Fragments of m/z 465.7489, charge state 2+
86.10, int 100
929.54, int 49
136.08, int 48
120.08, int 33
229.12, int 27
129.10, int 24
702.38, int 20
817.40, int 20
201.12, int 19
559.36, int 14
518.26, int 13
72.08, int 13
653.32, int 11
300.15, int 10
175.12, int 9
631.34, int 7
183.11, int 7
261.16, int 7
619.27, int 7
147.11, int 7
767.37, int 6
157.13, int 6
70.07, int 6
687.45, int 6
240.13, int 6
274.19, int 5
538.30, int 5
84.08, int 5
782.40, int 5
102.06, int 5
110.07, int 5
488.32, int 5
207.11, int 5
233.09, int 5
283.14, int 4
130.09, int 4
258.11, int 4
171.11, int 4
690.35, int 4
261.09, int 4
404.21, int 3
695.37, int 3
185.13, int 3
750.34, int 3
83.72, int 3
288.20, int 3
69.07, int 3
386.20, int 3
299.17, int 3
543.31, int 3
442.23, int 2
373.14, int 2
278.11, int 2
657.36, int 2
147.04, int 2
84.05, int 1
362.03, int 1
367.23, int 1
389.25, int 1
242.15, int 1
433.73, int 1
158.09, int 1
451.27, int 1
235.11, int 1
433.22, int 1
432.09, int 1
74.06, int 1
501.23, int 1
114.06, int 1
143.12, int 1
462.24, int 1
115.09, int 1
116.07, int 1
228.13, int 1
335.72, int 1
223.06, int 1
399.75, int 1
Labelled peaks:
  84.08 immonium K-NH3
  86.10 immonium L/I
  129.10 y1-H2O+
  130.09 y1-NH3+
  147.11 y1+
  157.13 internal-AL-CO
  185.13 internal-AL
  201.12 a2+
  228.13 internal-LN
  229.12 b2+
  258.11 internal-NE(+14.02)
  261.16 y2+
  299.17 internal-ALN
  300.15 b3+
  386.20 y3-H2O+
  404.21 y3+
  442.23 internal-ALNE(+14.02)
  501.23 y4-NH3+
  518.26 y4+
  631.34 y5+
  702.38 y6+
  817.40 y7+
Top hit: IDALNE(+14.02)NK [0.90]
Share of listed intensity explained: 47%; Backbone bonds with an ion: 7 of 7; Protein match: Beta-lactoglobulin (LGB, P02754); Protein positions: 100-107; Organism: Bos taurus; Order not shown by the fragments: none

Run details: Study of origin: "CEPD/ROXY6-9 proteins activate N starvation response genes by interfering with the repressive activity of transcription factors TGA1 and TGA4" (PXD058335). Sample organism: Arabidopsis thaliana. Sample conditions: strain: Col-0; material: root; treatment: biotin 150 µM, 1 h; extract: streptavidin pull-down of biotinylated proteins. Protein digestion was performed with trypsin. MS instrument: Q Exactive HF. Charge deconvolution was applied to those fragments whose charge was readable.